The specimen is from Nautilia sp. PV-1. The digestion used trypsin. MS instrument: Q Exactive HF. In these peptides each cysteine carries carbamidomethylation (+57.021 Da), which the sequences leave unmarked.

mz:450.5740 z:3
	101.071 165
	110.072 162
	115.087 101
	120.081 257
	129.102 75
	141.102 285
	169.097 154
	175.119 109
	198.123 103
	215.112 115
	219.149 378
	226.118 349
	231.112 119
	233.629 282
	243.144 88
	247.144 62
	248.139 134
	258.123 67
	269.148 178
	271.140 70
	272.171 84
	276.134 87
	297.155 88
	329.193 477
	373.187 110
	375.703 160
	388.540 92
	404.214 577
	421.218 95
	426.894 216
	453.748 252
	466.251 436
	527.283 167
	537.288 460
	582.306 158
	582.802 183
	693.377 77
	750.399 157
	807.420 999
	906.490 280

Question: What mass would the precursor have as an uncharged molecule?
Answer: Result 1348.700 Da; calc: (m/z − 1.00728) × 3.

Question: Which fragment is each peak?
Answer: Imm-Q = 101.071 | Imm-H = 110.072 | Imm-F = 120.081 | a2+ = 141.102 | b2+ = 169.097 | y1+ = 175.119 | int. PQ-CO = 198.123 | int. FV-CO = 219.149 | int. PQ = 226.118 | y4++ = 233.629 | int. FV = 247.144 | int. QF-CO = 248.139 | y5++ = 269.148 | int. VGGG = 271.140 | y2+ = 272.171 | int. QF = 276.134 | b3+ = 297.155 | y3+ = 329.193 | int. PQF = 373.187 | y8++ = 375.703 | y9++ = 404.214 | y13+++ = 426.894 | y10++ = 453.748 | y4+ = 466.251 | y11++ = 527.283 | y5+ = 537.288 | b6-H2O+ = 582.306 | y12-NH3++ = 582.802 | y7+ = 693.377 | y8+ = 750.399 | y9+ = 807.420 | y10+ = 906.490

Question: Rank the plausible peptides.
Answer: APQFVGGGVAHGPR (confident, 99%)